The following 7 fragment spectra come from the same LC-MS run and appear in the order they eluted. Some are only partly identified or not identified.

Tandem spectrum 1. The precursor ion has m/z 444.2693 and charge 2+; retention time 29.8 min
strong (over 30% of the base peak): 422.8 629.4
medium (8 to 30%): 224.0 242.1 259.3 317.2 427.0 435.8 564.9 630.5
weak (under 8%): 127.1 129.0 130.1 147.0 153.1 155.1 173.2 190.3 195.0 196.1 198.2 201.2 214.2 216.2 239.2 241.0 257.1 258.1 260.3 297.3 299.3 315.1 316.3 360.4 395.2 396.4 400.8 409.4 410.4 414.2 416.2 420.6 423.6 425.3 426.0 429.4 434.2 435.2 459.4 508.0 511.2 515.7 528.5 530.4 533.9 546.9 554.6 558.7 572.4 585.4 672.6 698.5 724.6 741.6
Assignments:
y1 +K: 147.0
y3 +GI: 317.2
y4 +V: 416.2
y6 +GV: 572.4
y7 +G: 629.4
b2 +SK[+43.0058]: 259.3
b3 +G: 316.3
y1-H2O: 129.0
b2-H2O: 241.0
b2-NH3: 242.1
y7 iso1: 630.5
ID: SK[+43.0058]GGVVGIK (0.65); or [+43.0058]-SKGGVVGIK (0.20)
The doubt is over which residue is modified.

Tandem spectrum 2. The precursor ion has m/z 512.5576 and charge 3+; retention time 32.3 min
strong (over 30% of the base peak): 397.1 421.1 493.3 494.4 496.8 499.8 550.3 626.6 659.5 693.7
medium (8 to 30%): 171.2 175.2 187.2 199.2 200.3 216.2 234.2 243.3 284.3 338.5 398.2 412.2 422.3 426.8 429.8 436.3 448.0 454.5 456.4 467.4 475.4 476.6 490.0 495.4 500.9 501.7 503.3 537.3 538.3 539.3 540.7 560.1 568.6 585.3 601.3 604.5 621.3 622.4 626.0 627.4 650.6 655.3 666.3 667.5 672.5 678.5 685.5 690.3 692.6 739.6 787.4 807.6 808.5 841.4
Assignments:
y2 +SK: 234.2
y3 +M[+57.0215]: 422.3
y4 +A: 493.3
y5 +G: 550.3
y6 +Q: 678.5
y10 2+: 496.8
b4: 397.1
b4 2+: 199.2
b6 +FG: 601.3
b8 +AD: 787.4
b9 2+ +A: 429.8
y2-H2O: 216.2
b4 iso1: 398.2
y4 iso1: 494.4
ID: HSGDFGADAQGAM[+57.0215]SK (0.35); or HSGDFGAD[+57.0215]AQGAMSK (0.25); or [+57.0215]-HSGDFGADAQGAMSK (0.10); or none of these (0.30)
The doubt is over which residue is modified.

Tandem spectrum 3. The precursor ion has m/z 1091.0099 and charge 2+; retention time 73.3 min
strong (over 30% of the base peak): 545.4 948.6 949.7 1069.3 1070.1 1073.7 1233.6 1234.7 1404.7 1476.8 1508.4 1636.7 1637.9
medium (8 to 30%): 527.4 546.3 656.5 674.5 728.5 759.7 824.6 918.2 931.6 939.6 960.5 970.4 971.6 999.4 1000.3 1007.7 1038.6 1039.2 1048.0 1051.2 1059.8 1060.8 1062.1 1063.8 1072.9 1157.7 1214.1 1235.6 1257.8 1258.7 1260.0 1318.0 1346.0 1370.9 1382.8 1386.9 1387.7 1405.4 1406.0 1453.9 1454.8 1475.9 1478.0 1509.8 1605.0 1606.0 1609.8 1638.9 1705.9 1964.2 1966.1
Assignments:
y5: 545.4
y8 +FQQ: 948.6
y9 +D: 1063.8
y12 +FTA: 1382.8
y13 +A: 1453.9
y14 +E[+21.9819]: 1605.0
y15 +T: 1705.9
y17 2+ +YQ: 999.4
b6: 728.5
b11: 1233.6
b14 +FQQ: 1636.7
b17 +PTE: 1964.2
y5-H2O: 527.4
y6-NH3: 656.5
y8-NH3: 931.6
y5 iso1: 546.3
y8 iso1: 949.7
b11 iso1: 1234.7
y13 iso1: 1454.8
b14 iso1: 1637.9
ID: ALYQTEAFTADFQQPTEAK, carrying a sodium ion in place of a proton (+21.982 Da) at an undetermined site (0.90)
Taxon: Mus musculus

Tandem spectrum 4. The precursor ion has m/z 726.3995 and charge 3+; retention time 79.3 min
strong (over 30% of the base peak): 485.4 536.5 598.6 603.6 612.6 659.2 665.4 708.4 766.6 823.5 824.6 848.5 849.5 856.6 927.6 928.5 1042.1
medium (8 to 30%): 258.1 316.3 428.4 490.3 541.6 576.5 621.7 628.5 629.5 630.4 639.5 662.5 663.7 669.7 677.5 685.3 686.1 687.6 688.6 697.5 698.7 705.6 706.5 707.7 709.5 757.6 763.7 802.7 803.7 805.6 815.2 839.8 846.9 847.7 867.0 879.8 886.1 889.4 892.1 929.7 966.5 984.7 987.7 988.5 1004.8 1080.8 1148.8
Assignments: no ion series assigned
ID: not identified

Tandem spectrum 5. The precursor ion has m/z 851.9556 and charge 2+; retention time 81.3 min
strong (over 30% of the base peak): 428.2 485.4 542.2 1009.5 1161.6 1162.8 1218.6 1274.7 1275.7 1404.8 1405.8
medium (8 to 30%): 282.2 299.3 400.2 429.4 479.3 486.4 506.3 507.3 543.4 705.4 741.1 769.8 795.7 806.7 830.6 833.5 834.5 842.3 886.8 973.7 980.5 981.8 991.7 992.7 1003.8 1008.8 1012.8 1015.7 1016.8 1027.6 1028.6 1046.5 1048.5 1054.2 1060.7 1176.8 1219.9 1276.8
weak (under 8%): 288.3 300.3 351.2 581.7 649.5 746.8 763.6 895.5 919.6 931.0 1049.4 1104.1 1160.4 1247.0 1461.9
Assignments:
y4: 479.3
y6 +IL: 705.4
y7 +T: 806.7
y10 +PEE: 1161.6
y10 2+: 581.7
y13 +GAD: 1404.8
y14 2+ +K[+57.0215]: 795.7
b2 +LK[+57.0215]: 299.3
b5 +GAD: 542.2
y9-H2O: 1046.5
b2-NH3: 282.2
b9-H2O: 980.5
b5 iso1: 543.4
y10 iso1: 1162.8
y13 iso1: 1405.8
ID: LK[+57.0215]GADPEETILNAFK (0.50); or [+57.0215]-LKGADPEETILNAFK (0.15); or none of these (0.35)
The doubt is over which residue is modified.

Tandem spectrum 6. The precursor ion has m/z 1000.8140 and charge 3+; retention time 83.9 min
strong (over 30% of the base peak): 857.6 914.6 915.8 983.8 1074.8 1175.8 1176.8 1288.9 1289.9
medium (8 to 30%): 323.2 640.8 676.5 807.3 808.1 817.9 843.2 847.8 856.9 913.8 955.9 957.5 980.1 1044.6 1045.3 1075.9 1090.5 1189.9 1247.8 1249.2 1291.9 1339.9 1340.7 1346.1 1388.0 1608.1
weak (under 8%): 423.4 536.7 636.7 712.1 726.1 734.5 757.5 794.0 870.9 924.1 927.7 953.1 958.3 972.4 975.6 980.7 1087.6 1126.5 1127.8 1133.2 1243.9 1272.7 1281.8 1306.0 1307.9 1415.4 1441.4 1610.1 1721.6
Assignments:
y8: 817.9
y9 +P: 914.6
y10 +C[+57.0215]: 1074.8
y11 +T: 1175.8
y12 +L: 1288.9
y13 +V: 1388.0
y15 +GY: 1608.1
y23 2+: 1339.9
b3 +AGH[+57.0215]: 323.2
b10 2+: 640.8
b12 2+ +LG: 726.1
b13 2+ +Y: 807.3
b14 2+ +V: 856.9
b15 2+ +L: 913.8
y9 iso1: 915.8
y10 iso1: 1075.9
y11 iso1: 1176.8
y12 iso1: 1289.9
ID: AGH[+57.0215]PFM[+15.9949]WNEHLGYVLTC[+57.0215]PSNLGTGLR (0.35); or [+57.0215]-AGHPFM[+15.9949]WNEHLGYVLTC[+57.0215]PSNLGTGLR (0.20); or AGHPFM[+15.9949]WNEH[+57.0215]LGYVLTC[+57.0215]PSNLGTGLR (0.10); or none of these (0.35)
The doubt is over which residue is modified.

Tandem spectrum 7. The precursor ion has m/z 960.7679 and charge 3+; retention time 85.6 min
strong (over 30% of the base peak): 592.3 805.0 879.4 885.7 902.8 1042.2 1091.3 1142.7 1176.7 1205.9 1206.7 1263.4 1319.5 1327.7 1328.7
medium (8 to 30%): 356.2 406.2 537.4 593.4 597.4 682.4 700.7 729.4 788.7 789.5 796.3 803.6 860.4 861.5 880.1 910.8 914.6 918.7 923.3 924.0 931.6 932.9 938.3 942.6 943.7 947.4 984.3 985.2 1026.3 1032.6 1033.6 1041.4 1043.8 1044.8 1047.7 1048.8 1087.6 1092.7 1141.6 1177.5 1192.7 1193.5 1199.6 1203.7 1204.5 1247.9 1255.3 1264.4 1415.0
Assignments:
y3 +AC[+57.0215]R: 406.2
y4 +W: 592.3
y5 +H: 729.4
y6 +M: 860.4
y7 +A: 931.6
y12 2+: 788.7
y14 2+ +QD: 910.8
y15 2+ +F: 984.3
y16 2+ +D: 1041.4
y17 2+ +V: 1091.3
y18 2+ +T: 1141.6
y20 2+ +GA: 1205.9
y21 2+ +N[+0.9840]: 1263.4
y22 2+ +E: 1327.7
y22 3+: 885.7
y23 3+ +L: 923.3
b3 +LLE: 356.2
b9: 914.6
b23 3+: 902.8
y8 or y16-H2O 2+: 1032.6
y4 iso1: 593.4
ID: LLEN[+0.9840]GATVDFQDRLDC[+57.0215]TAMHWAC[+57.0215]R (0.40); or LLENGATVDFQ[+0.9840]DRLDC[+57.0215]TAMHWAC[+57.0215]R (0.10); or none of these (0.50)
The doubt is over which residue is modified.

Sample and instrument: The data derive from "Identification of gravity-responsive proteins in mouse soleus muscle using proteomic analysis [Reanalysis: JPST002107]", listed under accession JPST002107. Sample source (organism): Mus musculus. Recorded for this sample: strain: C57BL/6J; material: soleus muscle; treatment: spaceflight. Enzyme: trypsin. Run on LTQ Orbitrap Elite. Fragment m/z values are accurate only to about 0.5.